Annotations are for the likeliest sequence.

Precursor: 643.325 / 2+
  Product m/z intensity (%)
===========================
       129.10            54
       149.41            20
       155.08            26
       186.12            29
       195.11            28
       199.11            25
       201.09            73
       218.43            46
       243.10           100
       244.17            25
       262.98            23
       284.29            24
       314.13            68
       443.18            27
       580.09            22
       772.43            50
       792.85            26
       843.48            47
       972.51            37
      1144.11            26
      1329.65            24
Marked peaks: 244.17 y2, 772.43 y7, 972.51 y9, 243.10 b2, 314.13 b3, 443.18 b4, 129.10 y1-H2O, 201.09 internal-EA
Potential peptides:
* (ac)-AEAEAEATARPK - 90%
Mods: acetylation on the N-terminus | Chemical formula: C53H88N16O21 | Calculated monoisotopic mass: 1284.6310 Da | Observed mass: 1284.635 Da | Stretches of unproven order: A1-E2, E6-R10, P11-K12

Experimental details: Digested with trypsin. Instrument | Q Exactive HF.